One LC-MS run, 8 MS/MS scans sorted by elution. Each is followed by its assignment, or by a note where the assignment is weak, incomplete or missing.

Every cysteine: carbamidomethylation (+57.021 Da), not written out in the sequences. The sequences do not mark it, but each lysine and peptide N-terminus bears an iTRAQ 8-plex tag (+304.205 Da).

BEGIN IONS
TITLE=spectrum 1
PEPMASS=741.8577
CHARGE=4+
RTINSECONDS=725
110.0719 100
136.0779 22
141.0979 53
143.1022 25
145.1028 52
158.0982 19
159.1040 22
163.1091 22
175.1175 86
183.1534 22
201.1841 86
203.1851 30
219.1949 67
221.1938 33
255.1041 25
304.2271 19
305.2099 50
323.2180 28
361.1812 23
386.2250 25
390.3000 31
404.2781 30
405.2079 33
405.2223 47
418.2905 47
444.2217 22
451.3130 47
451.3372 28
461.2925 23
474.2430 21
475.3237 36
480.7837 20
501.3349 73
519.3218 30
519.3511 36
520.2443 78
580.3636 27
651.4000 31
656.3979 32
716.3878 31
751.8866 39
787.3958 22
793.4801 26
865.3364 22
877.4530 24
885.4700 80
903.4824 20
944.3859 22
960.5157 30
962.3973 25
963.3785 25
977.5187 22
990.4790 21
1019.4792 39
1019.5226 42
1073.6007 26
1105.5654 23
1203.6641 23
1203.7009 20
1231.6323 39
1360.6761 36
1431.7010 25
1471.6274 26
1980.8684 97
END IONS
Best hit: LTHNDVPEEDRYGN[Deamidated]ATVVEN[Deamidated]TER
Match confidence: 65%
Other possibilities: LTHNDVPEEDRYGNATVVEN[Deamidated]TER via the M+1 peak (prob. 15%)
A deamidated peptide is hard to tell from a heavier isotope of the unmodified one.
Measured neutral mass: 2963.402 Da
Fragment assignments for the leading candidate:
y1 175.1175
y3 405.2079
y4 520.2443
y17 1980.8684
b1 418.2905
b2 519.3511
b3 656.3979
b5 885.4700
b2-H2O 501.3349
a1 390.3000
imm(H) 110.0719
imm(Y) 136.0779
whole tag 305.2099

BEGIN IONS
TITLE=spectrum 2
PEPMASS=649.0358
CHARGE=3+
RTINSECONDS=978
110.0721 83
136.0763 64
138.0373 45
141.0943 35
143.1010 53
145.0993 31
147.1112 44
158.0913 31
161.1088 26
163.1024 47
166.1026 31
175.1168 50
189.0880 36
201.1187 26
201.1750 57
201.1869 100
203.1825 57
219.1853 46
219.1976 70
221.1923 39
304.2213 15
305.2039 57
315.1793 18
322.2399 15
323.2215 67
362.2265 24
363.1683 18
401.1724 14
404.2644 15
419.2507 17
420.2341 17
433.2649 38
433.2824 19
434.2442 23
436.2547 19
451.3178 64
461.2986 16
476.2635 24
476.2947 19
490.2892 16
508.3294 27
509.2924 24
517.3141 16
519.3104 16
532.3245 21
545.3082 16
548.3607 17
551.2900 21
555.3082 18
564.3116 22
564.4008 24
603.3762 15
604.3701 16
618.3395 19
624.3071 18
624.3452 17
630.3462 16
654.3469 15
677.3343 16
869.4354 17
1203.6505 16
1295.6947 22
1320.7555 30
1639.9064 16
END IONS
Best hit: GFDPTSDISIKR via the M+1 peak
Match confidence: 35%
Measured neutral mass: 1944.086 Da (M+1 peak)
Fragment assignments:
y1 175.1168
y4++ 404.2644
y9 1320.7555
b2 509.2924
y1-NH3 158.0913

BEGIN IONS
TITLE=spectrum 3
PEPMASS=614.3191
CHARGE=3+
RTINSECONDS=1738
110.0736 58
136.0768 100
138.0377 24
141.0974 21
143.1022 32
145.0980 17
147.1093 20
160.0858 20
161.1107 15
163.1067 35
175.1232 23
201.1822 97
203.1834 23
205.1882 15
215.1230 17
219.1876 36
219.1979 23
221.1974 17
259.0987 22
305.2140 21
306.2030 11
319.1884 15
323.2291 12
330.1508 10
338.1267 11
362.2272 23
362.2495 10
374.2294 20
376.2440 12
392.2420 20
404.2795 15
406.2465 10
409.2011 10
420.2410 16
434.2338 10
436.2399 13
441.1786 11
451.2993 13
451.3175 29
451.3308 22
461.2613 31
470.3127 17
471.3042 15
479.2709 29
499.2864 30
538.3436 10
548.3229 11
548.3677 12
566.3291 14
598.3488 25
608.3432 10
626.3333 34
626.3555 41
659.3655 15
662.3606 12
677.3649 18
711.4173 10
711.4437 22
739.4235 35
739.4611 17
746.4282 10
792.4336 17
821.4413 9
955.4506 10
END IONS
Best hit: SSFLFYDEN[Ammonia-loss]K
Match confidence: 75%
Measured neutral mass: 1839.935 Da
Fragment assignments:
y1 451.3175
y2 548.3229
y3 677.3649
y5 955.4506
b1 392.2420
b2 479.2709
b3 626.3555
b4 739.4235
y3-H2O 659.3655
b2-H2O 461.2613
b3-H2O 608.3432
a3 598.3488
imm(Y) 136.0768

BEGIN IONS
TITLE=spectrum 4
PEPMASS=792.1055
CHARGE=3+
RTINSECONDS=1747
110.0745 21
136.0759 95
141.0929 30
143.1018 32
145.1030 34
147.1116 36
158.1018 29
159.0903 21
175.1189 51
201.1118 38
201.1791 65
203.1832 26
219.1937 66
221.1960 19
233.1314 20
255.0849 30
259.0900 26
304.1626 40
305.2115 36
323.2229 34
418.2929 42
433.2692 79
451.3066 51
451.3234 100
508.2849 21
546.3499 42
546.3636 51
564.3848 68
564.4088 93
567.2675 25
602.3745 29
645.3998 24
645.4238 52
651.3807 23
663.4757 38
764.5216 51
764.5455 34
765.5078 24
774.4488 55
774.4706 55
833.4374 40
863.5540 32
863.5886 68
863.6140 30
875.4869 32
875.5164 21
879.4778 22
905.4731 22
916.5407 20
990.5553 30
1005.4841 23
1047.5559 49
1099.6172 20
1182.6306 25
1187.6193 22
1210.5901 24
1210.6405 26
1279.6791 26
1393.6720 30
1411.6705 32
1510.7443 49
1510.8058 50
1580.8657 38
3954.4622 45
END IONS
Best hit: QIVETN[Deamidated]GYSNVVTVLK via the M+1 peak
Match confidence: 50%
Other possibilities: QIVETN[Deamidated]GYSN[Deamidated]VVTVLK (prob. 35%)
A deamidated peptide is hard to tell from a heavier isotope of the unmodified one.
Measured neutral mass: 2373.295 Da (M+1 peak)
Fragment assignments for the leading candidate:
y1 451.3234
y2 564.4088
y3 663.4757
y4 764.5216
y5 863.5886
b1 433.2692
b2 546.3499
b3 645.4238
b4 774.4706
b5 875.5164
b6 990.5553
b7 1047.5559
b8 1210.6405
b11 1510.7443
b10-H2O 1393.6720
a8 1182.6306
imm(Y) 136.0759
whole tag 305.2115

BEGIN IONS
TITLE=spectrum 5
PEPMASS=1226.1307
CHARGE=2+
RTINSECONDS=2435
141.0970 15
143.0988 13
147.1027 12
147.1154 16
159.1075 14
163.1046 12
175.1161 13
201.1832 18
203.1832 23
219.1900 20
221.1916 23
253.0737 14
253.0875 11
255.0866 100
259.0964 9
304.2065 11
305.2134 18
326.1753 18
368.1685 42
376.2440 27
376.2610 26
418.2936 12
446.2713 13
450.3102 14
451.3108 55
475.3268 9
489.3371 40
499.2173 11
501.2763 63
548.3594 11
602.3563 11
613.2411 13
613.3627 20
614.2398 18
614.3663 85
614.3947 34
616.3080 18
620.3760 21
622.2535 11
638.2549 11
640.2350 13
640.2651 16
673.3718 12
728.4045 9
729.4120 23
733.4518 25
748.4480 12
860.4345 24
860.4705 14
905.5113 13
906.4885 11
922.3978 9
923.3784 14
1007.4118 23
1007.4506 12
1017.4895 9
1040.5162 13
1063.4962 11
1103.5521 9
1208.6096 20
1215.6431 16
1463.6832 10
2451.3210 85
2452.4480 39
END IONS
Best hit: AIMIGDAMETGTVQIN[Deamidated]SAPAR
Match confidence: 85%
Modifications: deamidation on N16
Formula: C96[13C]7H175N28[15N]O35S2
Mass error: +0.7 ppm
Explained intensity: 19%
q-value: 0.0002
Protein match: NADP-dependent glyceraldehyde-3-phosphate dehydrogenase (Ahy_B01g055207, A0A445AVK1)
Measured neutral mass: 2450.247 Da
Fragment assignments:
y1 175.1161
y5 501.2763
y6 616.3080
y12 1215.6431
b1 376.2440
b2 489.3371
b3 620.3760
b4 733.4518
b6 905.5113
b3-H2O 602.3563
whole tag 305.2134

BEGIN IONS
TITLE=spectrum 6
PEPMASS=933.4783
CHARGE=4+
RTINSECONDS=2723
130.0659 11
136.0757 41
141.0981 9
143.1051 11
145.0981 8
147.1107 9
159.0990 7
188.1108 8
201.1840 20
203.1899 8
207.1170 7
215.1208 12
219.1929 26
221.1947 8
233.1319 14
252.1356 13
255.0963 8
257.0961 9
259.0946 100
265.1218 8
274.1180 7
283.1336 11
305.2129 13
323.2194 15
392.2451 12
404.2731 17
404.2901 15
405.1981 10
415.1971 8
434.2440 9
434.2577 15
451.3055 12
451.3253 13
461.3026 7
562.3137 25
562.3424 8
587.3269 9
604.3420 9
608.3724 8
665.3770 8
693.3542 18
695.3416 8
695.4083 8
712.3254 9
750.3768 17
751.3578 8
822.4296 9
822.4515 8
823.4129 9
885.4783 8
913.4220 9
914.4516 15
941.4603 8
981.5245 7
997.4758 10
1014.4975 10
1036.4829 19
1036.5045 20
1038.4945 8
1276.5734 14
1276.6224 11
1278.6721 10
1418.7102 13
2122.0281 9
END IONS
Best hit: EQMGYTFDALKTYVPQM[Oxidation]VELLVDCVR via the M+1 peak
Match confidence: 50%
Other possibilities: EQMGYTFDALKTYVPQ[Deamidated]M[Oxidation]VELLVDCVR (prob. 5%)
A deamidated peptide is hard to tell from a heavier isotope of the unmodified one.
Measured neutral mass: 3729.884 Da (M+1 peak)
Fragment assignments for the leading candidate:
b1 434.2577
b2 562.3137
b3 693.3542
b4 750.3768
b5 913.4220
b6 1014.4975
b8 1276.5734
b6-NH3 997.4758
imm(Y) 136.0757
whole tag 305.2129

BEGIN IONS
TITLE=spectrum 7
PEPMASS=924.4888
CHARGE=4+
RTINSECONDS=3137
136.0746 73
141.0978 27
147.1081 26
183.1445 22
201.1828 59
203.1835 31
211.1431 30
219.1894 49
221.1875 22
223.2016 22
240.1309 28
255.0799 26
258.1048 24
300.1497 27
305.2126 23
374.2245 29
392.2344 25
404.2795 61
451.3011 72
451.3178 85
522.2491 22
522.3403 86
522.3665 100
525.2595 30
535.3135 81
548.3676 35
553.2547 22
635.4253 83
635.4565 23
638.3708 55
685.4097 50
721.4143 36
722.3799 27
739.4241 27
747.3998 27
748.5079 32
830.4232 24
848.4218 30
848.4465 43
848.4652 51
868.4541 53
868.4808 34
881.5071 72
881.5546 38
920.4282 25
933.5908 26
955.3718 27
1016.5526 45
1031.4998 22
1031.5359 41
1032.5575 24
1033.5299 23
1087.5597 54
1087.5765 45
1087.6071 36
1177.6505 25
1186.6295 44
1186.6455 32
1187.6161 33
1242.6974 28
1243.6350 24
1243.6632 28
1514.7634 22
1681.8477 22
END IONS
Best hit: VMPN[Deamidated]TPAAVGEAASVMSLGGAATEEDANLIAK
Match confidence: 90%
Modifications: deamidation on N4
Formula: C144[13C]14H264N40[15N]2O54S2
Mass error: +5.6 ppm
Explained intensity: 23%
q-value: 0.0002
Protein match: Pyrroline-5-carboxylate reductase (Ahy_A06g026881, A0A445CM34)
Measured neutral mass: 3693.926 Da
Fragment assignments:
y1 451.3178
y6 933.5908
y8 1177.6505
b1 404.2795
b2 535.3135
b4 747.3998
b5 848.4465
b7 1016.5526
b8 1087.5765
b9 1186.6455
b10 1243.6632
b13 1514.7634
b5-H2O 830.4232
whole tag 305.2126

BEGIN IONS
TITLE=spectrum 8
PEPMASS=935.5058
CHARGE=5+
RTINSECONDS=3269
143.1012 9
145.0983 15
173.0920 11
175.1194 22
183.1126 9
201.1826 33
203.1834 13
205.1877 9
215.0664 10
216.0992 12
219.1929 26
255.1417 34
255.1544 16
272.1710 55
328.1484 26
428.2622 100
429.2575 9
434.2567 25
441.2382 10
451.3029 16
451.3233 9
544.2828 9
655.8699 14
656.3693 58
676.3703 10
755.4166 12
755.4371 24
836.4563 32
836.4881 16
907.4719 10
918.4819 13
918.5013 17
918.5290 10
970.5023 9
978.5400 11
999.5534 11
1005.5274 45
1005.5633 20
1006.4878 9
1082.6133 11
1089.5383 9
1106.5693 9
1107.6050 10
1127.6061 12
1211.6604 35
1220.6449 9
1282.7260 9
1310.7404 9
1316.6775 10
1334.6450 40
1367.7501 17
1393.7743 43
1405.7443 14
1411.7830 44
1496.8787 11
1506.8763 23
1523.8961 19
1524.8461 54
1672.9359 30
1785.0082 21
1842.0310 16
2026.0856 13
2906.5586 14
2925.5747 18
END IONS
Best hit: ESKEEVTLFLGNAGTAMRPLTAAVTAAGGNTSYVLDGVPR via the M+1 peak
Match confidence: 95%
Modifications: only the fixed ones
Formula: C190[13C]14H335N55[15N]2O65S
Explained intensity: 63%
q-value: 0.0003
Measured neutral mass: 4672.493 Da (M+1 peak)
Fragment assignments:
y1 175.1194
y2 272.1710
y4 428.2622
y6 656.3693
y7 755.4371
y8 918.5013
y9 1005.5274
y10 1106.5693
y11 1220.6449
y13 1334.6450
b1 434.2567
b4 1082.6133
b5 1211.6604
b6 1310.7404
b6++ 655.8699
b7 1411.7830
b8 1524.8461
b9++ 836.4881
b10 1785.0082
b11 1842.0310
b12++ 978.5400
b22 2925.5747
b23+++ 999.5534
y2-NH3 255.1417
y10-NH3 1089.5383
y13-H2O 1316.6775
b7-H2O 1393.7743
b8-H2O 1506.8763
b13-NH3++ 1005.5633
a8 1496.8787
TA internal 173.0920

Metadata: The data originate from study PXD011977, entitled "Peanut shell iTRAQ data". The sample derives from Arachis hypogaea. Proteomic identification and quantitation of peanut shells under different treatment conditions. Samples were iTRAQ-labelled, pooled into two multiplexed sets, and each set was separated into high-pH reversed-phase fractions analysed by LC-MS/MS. Sample details: run type: fraction series; material: shell; extract: high-pH reversed-phase peptide fraction; itraq channels: mixed treatment conditions. The protease used was trypsin. Mass spectrometer used: TripleTOF 5600.